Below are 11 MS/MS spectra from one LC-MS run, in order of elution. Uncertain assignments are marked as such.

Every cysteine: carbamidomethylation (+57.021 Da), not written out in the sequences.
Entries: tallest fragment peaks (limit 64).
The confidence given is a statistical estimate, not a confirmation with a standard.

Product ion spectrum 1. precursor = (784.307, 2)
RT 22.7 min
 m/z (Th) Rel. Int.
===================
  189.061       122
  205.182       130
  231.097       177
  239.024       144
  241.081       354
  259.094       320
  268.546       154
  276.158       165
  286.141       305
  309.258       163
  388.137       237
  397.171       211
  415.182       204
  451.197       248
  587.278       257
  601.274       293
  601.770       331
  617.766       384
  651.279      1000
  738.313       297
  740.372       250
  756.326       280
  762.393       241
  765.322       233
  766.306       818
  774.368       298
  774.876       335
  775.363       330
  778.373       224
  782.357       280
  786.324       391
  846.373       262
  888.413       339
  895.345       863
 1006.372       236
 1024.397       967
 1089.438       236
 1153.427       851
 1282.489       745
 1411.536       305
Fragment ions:
| m/z | ion |
|---|---|
| 451.20 | y3 |
| 651.28 | y5 |
| 766.31 | y6 |
| 895.35 | y7 |
| 1024.40 | y8 |
| 1153.43 | y9 |
| 1282.49 | y10 |
| 1411.54 | y11 |
| 286.14 | b3 |
| 415.18 | b4 |
| 587.28 | y5-64 |
| 1006.37 | y8-18 |
| 1089.44 | y9-64 |
| 397.17 | b4-18 |
| 231.10 | internal EE-28 |
| 241.08 | internal EE-18 |
| 259.09 | internal EE |
| 388.14 | internal EEE |
Proposed peptide: GVEEEEEDGE(me)M(ox)RE
Assignment confidence: 80%
Close rivals: GVEEEEEDGEM(ox)RE(me), 5%
Observed mass: 1566.599 Da

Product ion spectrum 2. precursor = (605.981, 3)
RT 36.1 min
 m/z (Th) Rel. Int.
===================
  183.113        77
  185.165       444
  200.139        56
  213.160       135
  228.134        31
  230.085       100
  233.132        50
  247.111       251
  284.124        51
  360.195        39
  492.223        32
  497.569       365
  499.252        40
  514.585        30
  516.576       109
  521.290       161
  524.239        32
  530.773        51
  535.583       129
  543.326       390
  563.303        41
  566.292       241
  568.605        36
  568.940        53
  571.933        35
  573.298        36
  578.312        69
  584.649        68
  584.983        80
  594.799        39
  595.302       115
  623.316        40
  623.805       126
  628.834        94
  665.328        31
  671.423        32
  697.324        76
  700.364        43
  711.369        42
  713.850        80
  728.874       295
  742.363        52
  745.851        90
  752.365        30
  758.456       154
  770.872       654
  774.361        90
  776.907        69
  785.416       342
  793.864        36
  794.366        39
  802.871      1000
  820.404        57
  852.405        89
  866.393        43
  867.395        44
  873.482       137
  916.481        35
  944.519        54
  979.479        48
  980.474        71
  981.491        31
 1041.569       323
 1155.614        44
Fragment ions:
| m/z | ion |
|---|---|
| 543.33 | y5 |
| 671.42 | y6 |
| 758.46 | y7 |
| 873.48 | y8 |
| 944.52 | y9 |
| 1041.57 | y10 |
| 521.29 | y10^2+ |
| 1155.61 | y11 |
| 578.31 | y11^2+ |
| 628.83 | y12^2+ |
| 700.36 | y13^2+ |
| 728.87 | y14^2+ |
| 785.42 | y15^2+ |
| 247.11 | b2 |
| 360.20 | b3 |
| 776.91 | y15-17^2+ |
| 183.11 | b2-64 |
| 711.37 | b7-64 |
| 584.65 | p-64^3+ |
| 284.12 | internal PAD |
| 499.25 | internal PADSK |
| 584.98 | p-64^3+ M+1 |
Proposed peptide: VM(ox)LGE(me)TNPADSKPGTIR
Assignment confidence: 90%
Intensity explained: 37%; Observed mass: 1814.921 Da

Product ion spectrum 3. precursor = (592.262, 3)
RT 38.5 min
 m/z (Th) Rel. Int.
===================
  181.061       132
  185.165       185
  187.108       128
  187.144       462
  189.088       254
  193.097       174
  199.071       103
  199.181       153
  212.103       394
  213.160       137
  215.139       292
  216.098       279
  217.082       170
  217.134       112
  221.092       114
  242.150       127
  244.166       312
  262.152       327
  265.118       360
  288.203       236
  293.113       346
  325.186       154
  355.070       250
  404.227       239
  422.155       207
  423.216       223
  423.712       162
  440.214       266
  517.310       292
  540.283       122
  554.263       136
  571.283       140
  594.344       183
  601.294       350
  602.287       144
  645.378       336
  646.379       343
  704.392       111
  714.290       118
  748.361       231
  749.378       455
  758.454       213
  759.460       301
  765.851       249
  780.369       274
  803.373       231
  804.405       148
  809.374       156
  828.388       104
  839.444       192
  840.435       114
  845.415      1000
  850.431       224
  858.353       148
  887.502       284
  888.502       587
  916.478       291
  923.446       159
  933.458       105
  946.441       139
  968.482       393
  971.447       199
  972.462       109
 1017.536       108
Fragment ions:
| m/z | ion |
|---|---|
| 244.17 | y2 |
| 601.29 | y5 |
| 748.36 | y6 |
| 845.42 | y7 |
| 423.22 | y7^2+ |
| 216.10 | b2 |
| 540.28 | b5 |
| 828.39 | y7-17 |
| 199.07 | b2-17 |
Proposed peptide: SQPNLDN(deam)CPFNDQPK
Assignment confidence: 50%
Close rivals: SQPN(deam)LDNCPFNDQPK, 15%; SQ(deam)PNLDNCPFNDQPK, 10%; SQPNLDNCPFNDQPK isolated at M+1, 10%
Observed mass: 1773.764 Da

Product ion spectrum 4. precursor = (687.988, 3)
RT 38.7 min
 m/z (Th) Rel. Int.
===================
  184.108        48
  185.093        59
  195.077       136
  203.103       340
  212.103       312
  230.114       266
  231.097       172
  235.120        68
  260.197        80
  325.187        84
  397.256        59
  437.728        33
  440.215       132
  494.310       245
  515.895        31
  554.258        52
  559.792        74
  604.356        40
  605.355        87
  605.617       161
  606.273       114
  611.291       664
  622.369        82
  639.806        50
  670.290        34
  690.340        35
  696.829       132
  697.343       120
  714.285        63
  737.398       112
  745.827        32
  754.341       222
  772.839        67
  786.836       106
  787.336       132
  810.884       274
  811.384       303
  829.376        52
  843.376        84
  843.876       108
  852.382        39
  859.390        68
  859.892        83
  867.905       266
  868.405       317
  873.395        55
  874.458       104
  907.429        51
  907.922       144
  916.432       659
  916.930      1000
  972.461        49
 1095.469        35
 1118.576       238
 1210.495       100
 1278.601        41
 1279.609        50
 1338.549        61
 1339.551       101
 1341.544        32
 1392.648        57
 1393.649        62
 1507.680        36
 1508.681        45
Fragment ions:
| m/z | ion |
|---|---|
| 260.20 | y2 |
| 397.26 | y3 |
| 494.31 | y4 |
| 622.37 | y5 |
| 737.40 | y6 |
| 874.46 | y7 |
| 437.73 | y7^2+ |
| 1118.58 | y9 |
| 559.79 | y9^2+ |
| 1278.60 | y10 |
| 639.81 | y10^2+ |
| 1392.65 | y11 |
| 696.83 | y11^2+ |
| 1507.68 | y12 |
| 754.34 | y12^2+ |
| 810.88 | y13^2+ |
| 868.41 | y14^2+ |
| 916.93 | y15^2+ |
| 230.11 | b2 |
| 745.83 | y12-17^2+ |
| 859.39 | y14-18^2+ |
| 859.89 | y14-17^2+ |
| 907.92 | y15-18^2+ |
| 212.10 | b2-18 |
| 235.12 | internal PH |
| 811.38 | y13^2+ M+1 |
| 1279.61 | y10 M+1 |
| 1393.65 | y11 M+1 |
| 1508.68 | y12 M+1 |
Proposed peptide: TQPN(deam)LDNCPFHDQPHLK
Assignment confidence: 35%
Close rivals: TQ(deam)PNLDNCPFHDQPHLK, 35%; TQPNLDNCPFHDQPHLK isolated at M+1, 25%
Observed mass: 2060.942 Da

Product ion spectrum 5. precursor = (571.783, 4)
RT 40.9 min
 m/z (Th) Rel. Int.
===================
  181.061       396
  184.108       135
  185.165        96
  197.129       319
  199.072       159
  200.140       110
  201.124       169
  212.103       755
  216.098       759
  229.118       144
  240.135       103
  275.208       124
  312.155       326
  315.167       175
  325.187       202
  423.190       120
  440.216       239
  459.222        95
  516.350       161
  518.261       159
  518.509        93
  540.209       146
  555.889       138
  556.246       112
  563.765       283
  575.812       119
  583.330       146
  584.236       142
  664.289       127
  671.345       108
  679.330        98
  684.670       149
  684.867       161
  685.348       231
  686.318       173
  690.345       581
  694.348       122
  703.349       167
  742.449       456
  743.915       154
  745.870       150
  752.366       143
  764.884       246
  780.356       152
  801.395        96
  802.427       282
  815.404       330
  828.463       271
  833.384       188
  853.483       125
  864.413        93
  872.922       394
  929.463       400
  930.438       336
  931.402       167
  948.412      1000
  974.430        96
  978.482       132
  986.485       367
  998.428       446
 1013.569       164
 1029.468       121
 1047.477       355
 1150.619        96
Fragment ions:
| m/z | ion |
|---|---|
| 275.21 | y2 |
| 516.35 | y4 |
| 742.45 | y6 |
| 1013.57 | y8 |
| 1150.62 | y9 |
| 575.81 | y9^2+ |
| 684.87 | y11^2+ |
| 764.88 | y12^2+ |
| 815.40 | y13^2+ |
| 872.92 | y14^2+ |
| 929.46 | y15^2+ |
| 986.49 | y16^2+ |
| 690.35 | y17^3+ |
| 216.10 | b2 |
| 853.48 | y7-17 |
| 864.41 | y14-17^2+ |
| 199.07 | b2-17 |
| 325.19 | internal PNL |
| 440.22 | internal PNLD |
Proposed peptide: SQPNLDTCAFHE(me)QPELQKK
Assignment confidence: 90%
Intensity explained: 35%; Observed mass: 2283.103 Da

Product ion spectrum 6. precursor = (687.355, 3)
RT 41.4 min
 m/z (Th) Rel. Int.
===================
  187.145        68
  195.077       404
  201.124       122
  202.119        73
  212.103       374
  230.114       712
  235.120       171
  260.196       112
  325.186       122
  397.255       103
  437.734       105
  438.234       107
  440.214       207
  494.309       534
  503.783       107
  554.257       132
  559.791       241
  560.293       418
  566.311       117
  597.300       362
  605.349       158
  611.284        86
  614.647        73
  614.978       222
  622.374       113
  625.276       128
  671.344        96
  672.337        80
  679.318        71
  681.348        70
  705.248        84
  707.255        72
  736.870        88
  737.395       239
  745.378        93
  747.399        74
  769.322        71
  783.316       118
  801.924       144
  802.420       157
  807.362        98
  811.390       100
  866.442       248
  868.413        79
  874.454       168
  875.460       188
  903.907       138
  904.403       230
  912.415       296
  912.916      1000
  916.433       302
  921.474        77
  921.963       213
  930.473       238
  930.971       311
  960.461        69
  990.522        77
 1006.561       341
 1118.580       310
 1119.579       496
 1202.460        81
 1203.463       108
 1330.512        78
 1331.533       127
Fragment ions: nothing assigned
Proposed peptide: no confident match
Observed mass: 2059.043 Da

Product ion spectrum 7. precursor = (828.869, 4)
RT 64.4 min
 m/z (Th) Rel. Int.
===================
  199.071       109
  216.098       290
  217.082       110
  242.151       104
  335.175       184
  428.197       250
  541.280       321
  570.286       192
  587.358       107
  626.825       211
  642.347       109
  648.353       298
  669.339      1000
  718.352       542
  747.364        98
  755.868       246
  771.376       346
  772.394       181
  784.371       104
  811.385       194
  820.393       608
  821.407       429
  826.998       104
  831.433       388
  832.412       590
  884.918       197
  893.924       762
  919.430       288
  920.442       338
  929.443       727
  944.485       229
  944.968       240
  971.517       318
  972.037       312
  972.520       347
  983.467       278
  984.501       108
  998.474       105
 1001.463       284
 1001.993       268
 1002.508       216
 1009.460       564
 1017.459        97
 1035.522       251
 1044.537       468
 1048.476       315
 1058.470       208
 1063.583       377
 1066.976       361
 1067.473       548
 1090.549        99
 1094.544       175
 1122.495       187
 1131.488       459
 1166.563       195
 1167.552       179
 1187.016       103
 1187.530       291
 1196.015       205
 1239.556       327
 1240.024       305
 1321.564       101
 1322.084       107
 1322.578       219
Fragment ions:
| m/z | ion |
|---|---|
| 771.38 | y6 |
| 983.47 | y8 |
| 570.29 | y9^2+ |
| 626.83 | y10^2+ |
| 755.87 | y12^2+ |
| 820.39 | y13^2+ |
| 893.92 | y14^2+ |
| 929.44 | y15^2+ |
| 1009.46 | y16^2+ |
| 1066.98 | y17^2+ |
| 1131.49 | y18^2+ |
| 1196.02 | y19^2+ |
| 747.36 | y12-17^2+ |
| 811.39 | y13-18^2+ |
| 884.92 | y14-18^2+ |
| 920.44 | y15-18^2+ |
| 1058.47 | y17-17^2+ |
| 1122.50 | y18-18^2+ |
| 1187.02 | y19-18^2+ |
| 1067.47 | y17^2+ M+1 |
Proposed peptide: MQGLLQYSEEDCAFEEEIRPDGYNVYR isolated at M+1
Assignment confidence: 55%
Close rivals: MQ(deam)GLLQYSEEDCAFEEEIRPDGYNVYR, 20%; MQGLLQ(deam)YSEEDCAFEEEIRPDGYNVYR, 15%
Observed mass: 3311.447 Da (M+1 peak)

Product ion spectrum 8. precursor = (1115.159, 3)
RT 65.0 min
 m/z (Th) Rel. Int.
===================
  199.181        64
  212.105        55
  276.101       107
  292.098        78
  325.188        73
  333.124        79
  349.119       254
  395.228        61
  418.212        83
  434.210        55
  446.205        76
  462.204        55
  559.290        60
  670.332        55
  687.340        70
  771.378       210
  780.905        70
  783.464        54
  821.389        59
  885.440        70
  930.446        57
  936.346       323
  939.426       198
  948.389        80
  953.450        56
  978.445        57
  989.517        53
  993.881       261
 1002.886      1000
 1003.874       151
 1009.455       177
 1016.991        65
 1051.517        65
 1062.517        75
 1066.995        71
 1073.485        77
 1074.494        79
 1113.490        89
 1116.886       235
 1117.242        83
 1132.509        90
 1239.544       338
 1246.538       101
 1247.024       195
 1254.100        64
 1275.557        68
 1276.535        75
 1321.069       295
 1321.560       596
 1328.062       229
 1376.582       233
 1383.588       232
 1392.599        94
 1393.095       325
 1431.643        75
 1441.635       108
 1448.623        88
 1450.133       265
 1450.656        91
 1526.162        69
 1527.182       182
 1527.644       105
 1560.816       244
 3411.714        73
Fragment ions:
| m/z | ion |
|---|---|
| 771.38 | y6 |
| 1009.46 | y16^2+ |
| 1239.54 | y20^2+ |
| 1321.07 | y21^2+ |
| 1441.64 | y23^2+ |
| 292.10 | b2 |
| 349.12 | b3 |
| 462.20 | b4 |
| 953.45 | b8 |
| 1376.58 | y22-17^2+ |
| 434.21 | a4 |
| 1321.56 | y21^2+ M+1 |
Proposed peptide: M(diox)QGLLQYSEEDCAFEEEIRPDGYNVYR
Assignment confidence: 40%
Observed mass: 3342.455 Da

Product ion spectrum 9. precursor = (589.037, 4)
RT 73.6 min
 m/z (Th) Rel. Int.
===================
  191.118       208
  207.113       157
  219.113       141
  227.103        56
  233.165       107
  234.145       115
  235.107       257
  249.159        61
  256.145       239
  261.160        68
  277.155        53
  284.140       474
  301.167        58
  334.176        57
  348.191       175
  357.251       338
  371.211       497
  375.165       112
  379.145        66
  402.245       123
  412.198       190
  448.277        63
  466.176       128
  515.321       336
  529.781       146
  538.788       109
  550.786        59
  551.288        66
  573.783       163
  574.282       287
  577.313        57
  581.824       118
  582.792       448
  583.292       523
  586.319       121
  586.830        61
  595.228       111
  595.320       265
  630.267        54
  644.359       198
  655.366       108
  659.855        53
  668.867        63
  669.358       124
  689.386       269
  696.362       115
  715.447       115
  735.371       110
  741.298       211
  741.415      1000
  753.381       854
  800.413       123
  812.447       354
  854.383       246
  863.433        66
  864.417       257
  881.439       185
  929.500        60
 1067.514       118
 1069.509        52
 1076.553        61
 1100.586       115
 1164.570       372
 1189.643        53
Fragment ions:
| m/z | ion |
|---|---|
| 234.15 | y2 |
| 448.28 | y4 |
| 595.32 | y5 |
| 696.36 | y6 |
| 753.38 | y7 |
| 881.44 | y8 |
| 1067.51 | y9 |
| 1164.57 | y10 |
| 582.79 | y10^2+ |
| 219.11 | b2 |
| 379.15 | b3 |
| 466.18 | b4 |
| 741.30 | b6 |
| 854.38 | b7 |
| 577.31 | y5-18 |
| 689.39 | y7-64 |
| 735.37 | y7-18 |
| 863.43 | y8-18 |
| 864.42 | y8-17 |
| 550.79 | y10-64^2+ |
| 573.78 | y10-18^2+ |
| 574.28 | y10-17^2+ |
| 595.23 | b5-18 |
| 191.12 | a2 |
| 334.18 | internal YAV |
| 348.19 | internal IYA |
| 412.20 | internal PWQ |
| 551.29 | y10-64^2+ M+1 |
| 583.29 | y10^2+ M+1 |
Proposed peptide: AFCSFQIYAVPWQGTM(ox)TLSK isolated at M+2
Assignment confidence: 99%
Intensity explained: 50%; Observed mass: 2352.119 Da (M+2 peak)

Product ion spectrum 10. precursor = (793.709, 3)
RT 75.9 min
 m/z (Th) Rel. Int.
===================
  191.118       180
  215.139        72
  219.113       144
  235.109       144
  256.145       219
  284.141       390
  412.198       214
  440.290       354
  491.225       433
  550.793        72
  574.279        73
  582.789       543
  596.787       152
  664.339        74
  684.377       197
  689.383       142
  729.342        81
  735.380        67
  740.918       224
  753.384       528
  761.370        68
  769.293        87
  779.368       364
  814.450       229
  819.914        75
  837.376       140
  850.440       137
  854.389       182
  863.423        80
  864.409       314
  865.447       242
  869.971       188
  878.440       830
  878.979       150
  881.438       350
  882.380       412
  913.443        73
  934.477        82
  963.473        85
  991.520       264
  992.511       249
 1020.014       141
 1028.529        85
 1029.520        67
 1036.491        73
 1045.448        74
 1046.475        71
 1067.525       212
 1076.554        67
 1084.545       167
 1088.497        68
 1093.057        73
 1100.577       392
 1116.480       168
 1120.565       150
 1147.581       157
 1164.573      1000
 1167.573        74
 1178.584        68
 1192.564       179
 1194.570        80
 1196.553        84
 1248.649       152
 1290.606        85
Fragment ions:
| m/z | ion |
|---|---|
| 753.38 | y7 |
| 881.44 | y8 |
| 1067.53 | y9 |
| 1164.57 | y10 |
| 582.79 | y10^2+ |
| 219.11 | b2 |
| 769.29 | b6 |
| 882.38 | b7 |
| 1045.45 | b8 |
| 1116.48 | b9 |
| 689.38 | y7-64 |
| 735.38 | y7-18 |
| 863.42 | y8-18 |
| 864.41 | y8-17 |
| 1100.58 | y10-64 |
| 550.79 | y10-64^2+ |
| 574.28 | y10-17^2+ |
| 934.48 | y16-18^2+ |
| 191.12 | a2 |
| 854.39 | a7 |
| 412.20 | internal PWQ |
Proposed peptide: AFCS(fo)FQIYAVPWQGTM(ox)TLSK
Assignment confidence: 35%
Observed mass: 2378.105 Da

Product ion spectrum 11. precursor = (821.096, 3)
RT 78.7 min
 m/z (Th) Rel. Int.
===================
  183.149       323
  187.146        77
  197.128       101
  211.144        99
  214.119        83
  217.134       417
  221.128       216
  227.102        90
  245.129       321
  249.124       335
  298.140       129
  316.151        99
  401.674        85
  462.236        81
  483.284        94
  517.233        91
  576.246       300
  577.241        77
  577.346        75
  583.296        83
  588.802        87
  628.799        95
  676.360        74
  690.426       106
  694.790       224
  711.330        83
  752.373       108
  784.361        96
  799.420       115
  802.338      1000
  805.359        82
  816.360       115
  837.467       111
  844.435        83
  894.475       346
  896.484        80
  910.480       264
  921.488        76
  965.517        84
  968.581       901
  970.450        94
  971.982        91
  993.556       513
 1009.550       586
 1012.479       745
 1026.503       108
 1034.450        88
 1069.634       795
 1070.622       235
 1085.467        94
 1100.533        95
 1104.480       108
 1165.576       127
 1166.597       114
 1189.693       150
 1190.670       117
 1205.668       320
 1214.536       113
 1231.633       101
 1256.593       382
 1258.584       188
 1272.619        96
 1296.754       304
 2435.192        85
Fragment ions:
| m/z | ion |
|---|---|
| 576.25 | y5 |
| 802.34 | y7 |
| 401.67 | y7^2+ |
| 1012.48 | y9 |
| 1256.59 | y11 |
| 628.80 | y11^2+ |
| 577.35 | b6 |
| 690.43 | b7 |
| 910.48 | b9 |
| 1009.55 | b10 |
| 1205.67 | b12 |
Proposed peptide: AVVHGILM(diox)GVPVPFPIPEPDGCK
Assignment confidence: 40%
Observed mass: 2460.266 Da

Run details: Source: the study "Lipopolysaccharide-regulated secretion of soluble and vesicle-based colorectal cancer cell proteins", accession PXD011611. Organism(s): Homo sapiens. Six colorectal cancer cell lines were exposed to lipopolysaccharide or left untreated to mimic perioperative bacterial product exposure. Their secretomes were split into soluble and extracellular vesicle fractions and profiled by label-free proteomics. Conditions of this sample: health: colorectal cancer. Proteolysis: trypsin. Instrument: Q Exactive; fragmentation: HCD.